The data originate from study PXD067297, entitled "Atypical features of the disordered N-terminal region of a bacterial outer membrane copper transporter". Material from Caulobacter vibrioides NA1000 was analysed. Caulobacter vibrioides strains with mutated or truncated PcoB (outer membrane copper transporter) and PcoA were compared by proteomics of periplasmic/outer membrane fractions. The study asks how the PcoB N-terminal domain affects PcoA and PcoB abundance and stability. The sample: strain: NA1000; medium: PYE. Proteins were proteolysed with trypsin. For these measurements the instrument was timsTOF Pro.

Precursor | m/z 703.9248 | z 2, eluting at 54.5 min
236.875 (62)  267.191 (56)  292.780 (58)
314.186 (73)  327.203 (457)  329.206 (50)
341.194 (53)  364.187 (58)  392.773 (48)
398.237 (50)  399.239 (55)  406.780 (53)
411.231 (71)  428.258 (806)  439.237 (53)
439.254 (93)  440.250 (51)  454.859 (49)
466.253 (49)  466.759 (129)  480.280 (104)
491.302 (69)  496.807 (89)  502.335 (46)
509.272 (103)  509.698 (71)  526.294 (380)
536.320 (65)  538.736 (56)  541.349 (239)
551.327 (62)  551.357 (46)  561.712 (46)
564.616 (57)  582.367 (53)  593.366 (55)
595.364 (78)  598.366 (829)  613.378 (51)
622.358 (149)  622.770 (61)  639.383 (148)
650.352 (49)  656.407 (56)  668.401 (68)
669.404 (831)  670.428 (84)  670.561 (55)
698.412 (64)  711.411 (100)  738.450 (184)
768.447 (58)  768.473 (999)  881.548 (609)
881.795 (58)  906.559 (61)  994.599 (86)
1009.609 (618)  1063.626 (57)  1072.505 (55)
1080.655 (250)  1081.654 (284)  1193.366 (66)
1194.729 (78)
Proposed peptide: NVLAQIVAGIPVGR (very strong)
Mods: none
Chemical formula: C63H111N19O17
Bonds covered: 8 of 13
Cleavage: one end was not made by the enzyme
Order not shown by the fragments: N1-L3, P11-R14
Annotation: y3-NH3 = 314.186 | b3 = 327.203 | b4 = 398.237 | y4-NH3 = 411.231 | y4 = 428.258 | y10-NH3(2+) = 496.807 | b5-NH3 = 509.272 | b5 = 526.294 | y5 = 541.349 | y6 = 598.366 | b6-NH3 = 622.358 | b6 = 639.383 | y7 = 669.404 | b7 = 738.450 | y8 = 768.473 | y9 = 881.548 | y10 = 1009.609 | y11-NH3 = 1063.626 | y11 = 1080.655 | y11+i = 1081.654